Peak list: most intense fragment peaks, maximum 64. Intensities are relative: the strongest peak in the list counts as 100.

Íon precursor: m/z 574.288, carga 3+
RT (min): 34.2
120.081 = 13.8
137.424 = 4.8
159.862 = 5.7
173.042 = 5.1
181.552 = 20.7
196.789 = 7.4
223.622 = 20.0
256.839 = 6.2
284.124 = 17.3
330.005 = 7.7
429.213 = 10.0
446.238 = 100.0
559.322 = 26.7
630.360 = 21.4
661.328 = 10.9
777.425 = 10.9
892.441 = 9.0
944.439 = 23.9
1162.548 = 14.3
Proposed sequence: GKTSGTEPADFALPSSR
Match probability: 0.90
Modifications: none
Molecular formula: C73H117N21O27
Calculated mass: 1719.8428 Da
Intensity explained: 83%
Backbone bonds with an ion: 6 of 16
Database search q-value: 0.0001
From protein: TP53-binding protein 1 (TP53BP1, Q12888)
Protein's organism: Homo sapiens
Measured neutral mass: 1719.842 Da
Order not shown by the fragments: G1-E7, P8-A9, P14-R17
Peak assignments: 446.238 is y4, 223.622 is y4++, 559.322 is y5, 630.360 is y6, 777.425 is y7, 892.441 is y8, 661.328 is b7, 944.439 is b10, 1162.548 is b12, 429.213 is y4-NH3, 284.124 is internal PAD, 120.081 is immonium F

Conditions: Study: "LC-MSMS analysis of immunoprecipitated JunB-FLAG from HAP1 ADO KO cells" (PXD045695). In terms of species, the sample is from Homo sapiens. Sample conditions: strain: HAP1; material: cells; genotype: ADO knockout, transfected with JUNB-FLAG plasmid; health: chronic myelogenous leukemia derived cell line; treatment: non-targeting control siRNA; dose: 25 nM siRNA; medium: IMDM; extract: JUNB-FLAG immunoprecipitation (Flag-Trap), Arg-C digest. For these measurements the instrument was Orbitrap Eclipse and fragmentation was done by HCD.